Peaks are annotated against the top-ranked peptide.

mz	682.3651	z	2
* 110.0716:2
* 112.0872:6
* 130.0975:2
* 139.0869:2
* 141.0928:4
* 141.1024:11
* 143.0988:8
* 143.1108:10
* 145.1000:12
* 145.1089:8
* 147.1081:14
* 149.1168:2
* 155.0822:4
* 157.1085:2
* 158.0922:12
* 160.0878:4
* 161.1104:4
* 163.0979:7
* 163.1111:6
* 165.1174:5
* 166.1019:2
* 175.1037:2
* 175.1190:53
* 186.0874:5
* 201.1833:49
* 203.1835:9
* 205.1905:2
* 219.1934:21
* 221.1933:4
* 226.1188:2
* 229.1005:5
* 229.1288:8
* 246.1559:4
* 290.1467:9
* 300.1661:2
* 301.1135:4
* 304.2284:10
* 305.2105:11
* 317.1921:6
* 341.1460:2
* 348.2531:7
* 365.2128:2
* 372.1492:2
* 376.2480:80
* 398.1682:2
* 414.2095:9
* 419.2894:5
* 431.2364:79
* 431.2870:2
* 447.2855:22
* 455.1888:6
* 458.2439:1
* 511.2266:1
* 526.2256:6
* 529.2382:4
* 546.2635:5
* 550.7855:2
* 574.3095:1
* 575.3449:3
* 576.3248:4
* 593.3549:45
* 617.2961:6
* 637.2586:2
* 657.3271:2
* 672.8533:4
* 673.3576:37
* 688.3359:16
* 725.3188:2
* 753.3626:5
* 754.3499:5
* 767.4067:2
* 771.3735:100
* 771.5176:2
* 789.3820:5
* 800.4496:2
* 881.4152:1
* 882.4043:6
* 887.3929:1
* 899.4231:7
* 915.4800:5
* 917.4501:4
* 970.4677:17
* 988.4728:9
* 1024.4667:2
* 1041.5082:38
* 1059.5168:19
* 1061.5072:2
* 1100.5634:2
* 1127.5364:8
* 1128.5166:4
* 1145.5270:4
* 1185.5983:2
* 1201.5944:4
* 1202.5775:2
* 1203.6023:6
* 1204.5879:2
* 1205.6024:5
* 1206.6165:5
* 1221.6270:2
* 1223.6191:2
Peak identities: 175.1190 -> y1 +R, 246.1559 -> y2 +A, 317.1921 -> y3 +A, 431.2364 -> y4 +N, 546.2635 -> y5 +D, 617.2961 -> y6 +A, 688.3359 -> y7 +A, 789.3820 -> y8 +T, 917.4501 -> y9 +Q, 988.4728 -> y10 +A, 376.2480 -> b1 +(itraq8)-A, 447.2855 -> b2 +A, 575.3449 -> b3 +Q, 157.1085 -> y1-H2O, 158.0922 -> y1-NH3, 229.1288 -> y2-NH3, 300.1661 -> y3-NH3, 414.2095 -> y4-NH3, 529.2382 -> y5-NH3, 771.3735 -> y8-H2O, 899.4231 -> y9-H2O, 970.4677 -> y10-H2O, 800.4496 -> b6-H2O, 915.4800 -> b7-H2O, 1100.5634 -> b9-H2O, 348.2531 -> a1, 419.2894 -> a2, 673.3576 -> p-H2O++, 186.0874 -> internal NA, 301.1135 -> internal ADN, 372.1492 -> internal AADN, 112.0872 -> imm. R-NH3, 305.2105 -> whole tag
Ranked matches:
* (itraq8)-AAQTAADNAAR: 0.99
PTMs: an iTRAQ 8-plex tag on the N-terminus; Cleavages seen: 10 of 10; Protein match: Small ribosomal subunit protein uS11 (rpsK, B0JY39); Specificity: one end was not made by the enzyme; Order taken from the database: none

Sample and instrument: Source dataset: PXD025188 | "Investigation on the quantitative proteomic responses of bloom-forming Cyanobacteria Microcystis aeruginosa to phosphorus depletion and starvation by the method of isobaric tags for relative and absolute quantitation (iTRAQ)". The biological material was derived from Microcystis aeruginosa. Proteolysis was carried out with trypsin. Data were collected with HCD fragmentation on Q Exactive HF.